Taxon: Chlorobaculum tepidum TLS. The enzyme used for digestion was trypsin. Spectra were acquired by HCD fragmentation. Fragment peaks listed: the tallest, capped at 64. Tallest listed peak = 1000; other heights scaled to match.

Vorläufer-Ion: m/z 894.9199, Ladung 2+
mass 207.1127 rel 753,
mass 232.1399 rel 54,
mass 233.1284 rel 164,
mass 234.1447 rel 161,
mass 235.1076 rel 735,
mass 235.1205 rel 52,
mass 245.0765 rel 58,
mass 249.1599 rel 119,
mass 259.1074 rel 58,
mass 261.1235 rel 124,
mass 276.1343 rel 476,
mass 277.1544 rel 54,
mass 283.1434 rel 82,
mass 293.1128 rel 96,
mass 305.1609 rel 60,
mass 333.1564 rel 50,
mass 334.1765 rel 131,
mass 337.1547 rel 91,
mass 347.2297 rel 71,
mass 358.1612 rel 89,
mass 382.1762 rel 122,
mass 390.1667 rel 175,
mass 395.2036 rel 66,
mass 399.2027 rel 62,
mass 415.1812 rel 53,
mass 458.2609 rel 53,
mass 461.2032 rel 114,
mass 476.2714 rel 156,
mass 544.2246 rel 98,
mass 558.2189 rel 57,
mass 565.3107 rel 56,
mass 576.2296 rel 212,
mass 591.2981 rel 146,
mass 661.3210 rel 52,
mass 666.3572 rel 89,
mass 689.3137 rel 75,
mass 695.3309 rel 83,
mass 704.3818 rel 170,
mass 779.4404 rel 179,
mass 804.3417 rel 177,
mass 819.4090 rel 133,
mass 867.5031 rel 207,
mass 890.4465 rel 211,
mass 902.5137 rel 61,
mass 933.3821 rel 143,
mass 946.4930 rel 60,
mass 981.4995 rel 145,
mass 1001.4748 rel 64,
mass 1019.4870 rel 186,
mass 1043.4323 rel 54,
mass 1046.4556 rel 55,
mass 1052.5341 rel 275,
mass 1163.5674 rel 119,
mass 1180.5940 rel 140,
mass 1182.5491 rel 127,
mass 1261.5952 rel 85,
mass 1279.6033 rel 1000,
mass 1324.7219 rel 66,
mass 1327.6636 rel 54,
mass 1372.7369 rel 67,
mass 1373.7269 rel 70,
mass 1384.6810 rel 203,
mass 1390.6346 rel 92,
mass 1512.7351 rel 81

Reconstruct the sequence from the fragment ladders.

With m/z 894.9199 and charge 2+, the precursor has a neutral mass of 1787.825 Da.

y ions read from the C-terminal end; the starting point is water plus a proton (19.018):
y2 234.1447: +215.1269 = possibly K + S (order not shown)
y3 347.2297: +113.0850 = L/I
y4 476.2714: +129.0417 = E
y5 591.2981: +115.0267 = D
y6 704.3818: +113.0837 = L/I
y7 819.4090: +115.0272 = D
y8 890.4465: +71.0375 = A
y9 1019.4870: +129.0405 = E
y10 1182.5491: +163.0621 = Y
y11 1279.6033: +97.0542 = P
Gap between the last y ion and the whole peptide (MH+): 509.23 = unidentified residues

Here is the b series, read from the N-terminus and starting from a proton (1.007):
b2 235.1076: +234.1003 = possibly A + Y, or F + S, or H + P (order not shown)
b3 382.1762: +147.0686 = F

b 382.1762 plus y 1279.6033 differs from the neutral mass plus two protons by 128.06 = Q

From these steps alone: {234.1003}FQPYEADLDEL{215.1269}. Any L could be I.

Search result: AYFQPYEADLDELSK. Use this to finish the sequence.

234.1003 Da is AY, whose residues add up to 234.100.
215.1269 Da is SK, whose residues add up to 215.127.
Peptide mass: 1787.825 Da (calculated).

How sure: 99%
Peak assignments:
m/z 207.1127: a2
m/z 233.1284: int. PY-CO
m/z 234.1447: y2
m/z 235.1076: b2
m/z 245.0765: int. DE
m/z 261.1235: int. PY
m/z 276.1343: int. FQ
m/z 293.1128: int. YE
m/z 347.2297: y3
m/z 358.1612: int. LDE
m/z 382.1762: b3
m/z 390.1667: int. PYE
m/z 415.1812: int. ADLD
m/z 458.2609: y4-H2O
m/z 461.2032: int. PYEA
m/z 476.2714: y4
m/z 576.2296: int. PYEAD
m/z 591.2981: y5
m/z 689.3137: int. PYEADL
m/z 695.3309: y12-H2O++
m/z 704.3818: y6
m/z 819.4090: y7
m/z 890.4465: y8
m/z 1001.4748: y9-H2O
m/z 1019.4870: y9
m/z 1182.5491: y10
m/z 1261.5952: y11-H2O
m/z 1279.6033: y11
m/z 1390.6346: y12-NH3
Probable second peptide in the scan: LYGAGFQASDITGIYGR [z=2] - y2 232.1399, b2 277.1544, b3 334.1765, y3 395.2036, y5 565.3107, y6 666.3572, y7 779.4404, y9 981.4995, y10 1052.5341, y11 1180.5940, y12 1327.6636, y13 1384.6810, y15 1512.7351